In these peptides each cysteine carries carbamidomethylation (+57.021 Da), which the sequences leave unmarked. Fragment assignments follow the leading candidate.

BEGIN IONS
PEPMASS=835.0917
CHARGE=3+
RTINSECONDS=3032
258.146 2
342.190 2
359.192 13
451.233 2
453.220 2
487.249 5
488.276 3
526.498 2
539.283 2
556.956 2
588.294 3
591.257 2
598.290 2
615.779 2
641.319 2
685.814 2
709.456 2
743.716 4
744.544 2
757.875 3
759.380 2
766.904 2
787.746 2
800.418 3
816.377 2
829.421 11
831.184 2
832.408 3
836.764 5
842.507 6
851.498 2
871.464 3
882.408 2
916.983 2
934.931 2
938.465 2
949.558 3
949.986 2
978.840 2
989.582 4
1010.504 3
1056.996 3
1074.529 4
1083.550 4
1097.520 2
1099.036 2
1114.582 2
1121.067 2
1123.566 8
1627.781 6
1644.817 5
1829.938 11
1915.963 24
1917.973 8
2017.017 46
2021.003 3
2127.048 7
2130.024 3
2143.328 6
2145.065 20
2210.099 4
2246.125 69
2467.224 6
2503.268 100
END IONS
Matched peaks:
mz,ion
488.276,y4
842.507,y8
989.582,y9 +F
871.464,y15++
1915.963,y17 +SS
2017.017,y18 +T
2145.065,y19 +Q
2246.125,y20 +T
1123.566,y20++
258.146,b3 +SGI
359.192,b4 +T
487.249,b5 +Q
588.294,b6 +T
2130.024,b20
949.986,y17-NH3++
2127.048,y19-H2O
598.290,b12-H2O++
1056.996,b20-NH3++
829.421,p-NH3+++
2503.268,p
Leading candidate: SGITQTSSINSHDWFGALINLNK [0.90]
Modifications: none | Formula: C110H171N31O36 | Calculated mass: 2502.2503 Da | Mass error: +1.2 ppm | Matched intensity: 71% | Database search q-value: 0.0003 | Protein match: TonB-dependent Receptor Plug Domain (SAMN05444388_10978, A0A1M5S0F2) | Cleavage: one end was not made by the enzyme | Residues the ladder does not order: S1-I3, I9-W14, G16-I19, L21-K23

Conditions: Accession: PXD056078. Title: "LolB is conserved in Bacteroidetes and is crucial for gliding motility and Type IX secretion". organism=Flavobacterium johnsoniae. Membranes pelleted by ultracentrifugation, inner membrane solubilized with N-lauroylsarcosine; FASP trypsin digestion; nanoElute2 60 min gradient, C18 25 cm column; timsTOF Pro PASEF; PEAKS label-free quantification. Proteins were proteolysed with trypsin. MS used: timsTOF Pro.